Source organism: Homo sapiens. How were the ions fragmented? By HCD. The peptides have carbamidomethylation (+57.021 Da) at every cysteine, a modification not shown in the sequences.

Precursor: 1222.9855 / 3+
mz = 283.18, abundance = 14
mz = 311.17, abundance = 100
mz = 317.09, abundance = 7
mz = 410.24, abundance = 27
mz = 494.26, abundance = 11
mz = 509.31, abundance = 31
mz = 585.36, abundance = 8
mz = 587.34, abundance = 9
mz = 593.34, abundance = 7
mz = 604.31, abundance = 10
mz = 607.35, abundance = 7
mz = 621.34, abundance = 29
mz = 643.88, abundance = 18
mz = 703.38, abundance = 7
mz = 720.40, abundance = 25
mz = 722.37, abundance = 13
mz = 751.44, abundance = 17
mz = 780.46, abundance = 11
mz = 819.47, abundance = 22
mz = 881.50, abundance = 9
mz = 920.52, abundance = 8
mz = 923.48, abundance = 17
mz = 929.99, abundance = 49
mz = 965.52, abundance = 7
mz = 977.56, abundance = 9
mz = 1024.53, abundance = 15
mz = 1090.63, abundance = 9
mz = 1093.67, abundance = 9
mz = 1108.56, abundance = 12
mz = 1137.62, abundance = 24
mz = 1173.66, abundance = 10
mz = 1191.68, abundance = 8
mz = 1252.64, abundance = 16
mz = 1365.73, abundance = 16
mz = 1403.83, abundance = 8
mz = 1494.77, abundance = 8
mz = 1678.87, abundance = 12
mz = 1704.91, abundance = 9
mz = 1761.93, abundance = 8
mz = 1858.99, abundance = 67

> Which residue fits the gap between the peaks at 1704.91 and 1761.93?
Difference 57.02, in line with glycine (G) (residue mass 57.02).

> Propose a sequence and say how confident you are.
PNVPNVVVTGLTLVCSSAPGPLELDLTGDLESFKK (confident, 99%)

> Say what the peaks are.
509.31 (y4), 751.44 (y6), 923.48 (y8), 1024.53 (y9), 1137.62 (y10), 1252.64 (y11), 1365.73 (y12), 1494.77 (y13), 1704.91 (y15), 1761.93 (y16), 1858.99 (y17), 929.99 (y17^2), 965.52 (y18^2), 311.17 (b3), 621.34 (b6), 720.40 (b7), 819.47 (b8), 920.52 (b9), 1090.63 (b11), 1191.68 (b12), 1403.83 (b14), 604.31 (b6-NH3), 703.38 (b7-NH3), 1173.66 (b12-H2O), 283.18 (a3), 593.34 (a6), 410.24 (int VPNV), 494.26 (int PGPLE), 607.35 (int PGPLEL)